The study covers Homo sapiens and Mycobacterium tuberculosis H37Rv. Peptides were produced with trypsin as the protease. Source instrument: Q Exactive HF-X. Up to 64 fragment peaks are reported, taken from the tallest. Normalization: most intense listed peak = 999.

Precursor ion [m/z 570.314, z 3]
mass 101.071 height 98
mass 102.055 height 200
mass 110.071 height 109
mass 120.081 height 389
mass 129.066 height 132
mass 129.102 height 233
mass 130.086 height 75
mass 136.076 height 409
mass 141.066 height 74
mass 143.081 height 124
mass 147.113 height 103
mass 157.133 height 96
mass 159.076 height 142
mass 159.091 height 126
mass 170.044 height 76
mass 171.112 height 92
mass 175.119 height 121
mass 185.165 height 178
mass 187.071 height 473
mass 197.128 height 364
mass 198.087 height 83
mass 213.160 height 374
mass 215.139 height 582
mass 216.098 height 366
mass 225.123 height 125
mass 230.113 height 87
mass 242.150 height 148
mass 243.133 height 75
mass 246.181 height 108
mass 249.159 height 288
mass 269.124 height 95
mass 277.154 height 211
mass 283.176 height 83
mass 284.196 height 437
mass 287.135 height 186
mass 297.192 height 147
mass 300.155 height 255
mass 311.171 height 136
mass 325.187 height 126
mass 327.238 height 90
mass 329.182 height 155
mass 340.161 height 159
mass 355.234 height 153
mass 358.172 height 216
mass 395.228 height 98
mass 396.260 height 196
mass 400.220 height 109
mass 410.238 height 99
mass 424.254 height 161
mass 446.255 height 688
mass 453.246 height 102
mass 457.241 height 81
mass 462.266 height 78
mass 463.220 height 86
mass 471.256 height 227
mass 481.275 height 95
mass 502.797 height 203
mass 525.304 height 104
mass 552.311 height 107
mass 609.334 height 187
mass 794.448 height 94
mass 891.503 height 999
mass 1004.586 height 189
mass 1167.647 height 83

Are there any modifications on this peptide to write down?
Yes, it bears carbamidomethylation on K9.

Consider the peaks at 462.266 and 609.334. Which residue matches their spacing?
Subtraction gives 147.068, which matches the residue mass of phenylalanine (F) (147.068).

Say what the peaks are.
{"175.119": "y1+", "462.266": "y4+", "609.334": "y5+", "794.448": "y6+", "891.503": "y7+", "446.255": "y7++", "1004.586": "y8+", "502.797": "y8++", "1167.647": "y9+", "243.133": "b2+", "300.155": "b3+", "225.123": "b2-H2O+", "102.055": "a1+", "215.139": "a2+", "396.260": "internal LPK(+57.02)", "463.220": "internal GELY", "120.081": "immonium F", "136.076": "immonium Y"}

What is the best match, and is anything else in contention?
{"EIGELYLPK(+57.02)FSISR": "90%"}